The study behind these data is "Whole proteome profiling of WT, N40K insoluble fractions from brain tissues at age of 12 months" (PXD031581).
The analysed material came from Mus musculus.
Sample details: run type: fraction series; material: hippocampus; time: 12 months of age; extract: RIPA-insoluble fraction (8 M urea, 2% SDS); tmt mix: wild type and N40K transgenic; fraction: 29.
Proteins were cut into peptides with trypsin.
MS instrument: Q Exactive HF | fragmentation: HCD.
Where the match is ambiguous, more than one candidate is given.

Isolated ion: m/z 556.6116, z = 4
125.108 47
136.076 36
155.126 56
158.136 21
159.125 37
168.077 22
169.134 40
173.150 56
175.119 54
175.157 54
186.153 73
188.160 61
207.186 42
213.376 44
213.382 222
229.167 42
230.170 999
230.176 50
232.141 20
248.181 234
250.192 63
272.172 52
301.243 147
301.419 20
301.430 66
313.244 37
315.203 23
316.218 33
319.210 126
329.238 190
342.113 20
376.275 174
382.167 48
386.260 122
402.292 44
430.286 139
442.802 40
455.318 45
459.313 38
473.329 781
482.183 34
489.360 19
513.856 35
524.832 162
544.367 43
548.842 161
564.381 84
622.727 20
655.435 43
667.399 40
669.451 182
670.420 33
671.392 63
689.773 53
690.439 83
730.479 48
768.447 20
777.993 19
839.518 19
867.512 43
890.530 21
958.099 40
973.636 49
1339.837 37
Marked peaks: y1 at 376.275 | y2 at 473.329 | y4 at 669.451 | y5 2+ at 513.856 | y6 2+ at 564.381 | y8 at 1339.837 | y8 2+ at 670.420 | b1 at 329.238 | b2 at 430.286 | b4 2+ at 442.802 | b6 2+ at 548.842 | b8 2+ at 777.993 | y2-H2O at 455.318 | a1 at 301.243 | a2 at 402.292 | internal-TK[TMT6plex]PV at 655.435 | internal-PK[TMT6plex]PD at 667.399 | internal-K[TMT6plex]PDT at 671.392 | internal-PK[TMT6plex]PDT at 768.447 | internal-PDTK[TMT6plex]PV at 867.512 | cleaved tag at 230.170
Match: [TMT6plex]-VTPK[TMT6plex]PDTK[TMT6plex]PVPK[TMT6plex]
Est. probability: 0.99
Mods: a TMT 6/10/11-plex tag on the N-terminus, a TMT 6/10/11-plex tag on K4, a TMT 6/10/11-plex tag on K8 and a TMT 6/10/11-plex tag on K12
Calculated monoisotopic mass: 2222.4174 Da
Precursor error: -0.0 ppm
Intensity explained: 58%
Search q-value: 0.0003
Organism: Mus musculus
Measured neutral mass: 2222.417 Da
Residues whose order the peaks leave open: P3-K4, P5-D6, P9-V10